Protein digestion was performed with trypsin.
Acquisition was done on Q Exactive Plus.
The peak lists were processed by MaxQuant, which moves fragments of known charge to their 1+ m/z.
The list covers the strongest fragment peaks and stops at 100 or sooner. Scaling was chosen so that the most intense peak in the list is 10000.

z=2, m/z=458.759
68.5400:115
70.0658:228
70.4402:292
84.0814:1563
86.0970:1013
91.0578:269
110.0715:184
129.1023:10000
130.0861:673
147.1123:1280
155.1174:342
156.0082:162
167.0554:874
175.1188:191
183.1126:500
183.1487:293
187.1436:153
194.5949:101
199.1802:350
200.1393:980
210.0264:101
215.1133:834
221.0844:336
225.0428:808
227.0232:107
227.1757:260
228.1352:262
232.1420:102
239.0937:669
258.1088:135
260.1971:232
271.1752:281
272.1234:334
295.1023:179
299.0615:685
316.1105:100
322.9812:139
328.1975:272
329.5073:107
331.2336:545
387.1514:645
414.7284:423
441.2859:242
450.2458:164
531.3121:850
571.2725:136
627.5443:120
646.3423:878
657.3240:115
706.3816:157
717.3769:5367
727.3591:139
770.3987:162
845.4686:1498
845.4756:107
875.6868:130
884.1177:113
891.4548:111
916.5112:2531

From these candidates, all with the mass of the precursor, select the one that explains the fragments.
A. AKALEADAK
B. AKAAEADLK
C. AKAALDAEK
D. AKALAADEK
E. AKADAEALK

E fits best. Looking at matched b and y ions, we get 7 for A, 9 for B, 7 for C, 7 for D and 11 for E.

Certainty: 99%
Assignments: 147.1123 is y1, 260.1971 is y2, 331.2336 is y3, 531.3121 is y5, 646.3423 is y6, 717.3769 is y7, 845.4756 is y8, 200.1393 is b2, 271.1752 is b3, 657.3240 is b7, 770.3987 is b8, 129.1023 is y1-H2O, 130.0861 is y1-NH3, 414.7284 is y8-NH3^2, 183.1126 is b2-NH3, 450.2458 is parent-NH3^2, 916.5112 is parent, 258.1088 is internal-ADA, 272.1234 is internal-AEA, 387.1514 is internal-ADAE, 84.0814 is K-NH3 immonium, 86.0970 is L/I immonium